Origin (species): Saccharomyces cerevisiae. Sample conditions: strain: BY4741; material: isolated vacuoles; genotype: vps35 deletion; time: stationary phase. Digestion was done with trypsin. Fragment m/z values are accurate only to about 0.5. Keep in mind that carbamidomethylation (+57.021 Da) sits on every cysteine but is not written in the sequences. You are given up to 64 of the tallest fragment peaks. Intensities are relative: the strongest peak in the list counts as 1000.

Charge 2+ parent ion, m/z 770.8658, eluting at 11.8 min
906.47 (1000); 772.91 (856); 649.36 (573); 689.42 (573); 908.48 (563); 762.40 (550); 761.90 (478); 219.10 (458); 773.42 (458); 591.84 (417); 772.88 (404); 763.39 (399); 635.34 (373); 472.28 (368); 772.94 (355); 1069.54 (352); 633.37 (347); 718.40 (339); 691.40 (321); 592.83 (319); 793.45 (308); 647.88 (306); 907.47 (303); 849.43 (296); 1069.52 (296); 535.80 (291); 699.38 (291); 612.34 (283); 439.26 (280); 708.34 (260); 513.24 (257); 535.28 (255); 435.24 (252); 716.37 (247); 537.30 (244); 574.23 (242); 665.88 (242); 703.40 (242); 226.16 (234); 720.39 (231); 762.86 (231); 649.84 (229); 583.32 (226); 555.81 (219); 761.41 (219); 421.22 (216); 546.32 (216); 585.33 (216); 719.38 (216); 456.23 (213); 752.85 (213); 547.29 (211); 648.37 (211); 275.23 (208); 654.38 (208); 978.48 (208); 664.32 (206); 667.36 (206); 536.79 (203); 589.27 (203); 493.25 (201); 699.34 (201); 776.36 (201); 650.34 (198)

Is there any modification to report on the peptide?
No, none.

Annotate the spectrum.
mz,ion
226.16,b3-H2O
275.23,y2
472.28,b5
535.28,y9++
591.84,y10++
635.34,b6
649.36,y11++
664.32,a7
689.42,y6
761.90,parent-H2O++
849.43,y7
906.47,y8
907.47,y8 iso1
1069.54,y9

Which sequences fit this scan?
GSVDLYGCGEDLKK, probability 99%

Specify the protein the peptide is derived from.
Protein DOP1 (DOP1, Q03921), residues 1681 to 1694.

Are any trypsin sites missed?
Cleavage did not occur after K13; the total is 1.

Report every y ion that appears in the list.
y2, y6, y7, y8, y9, y10 and y11.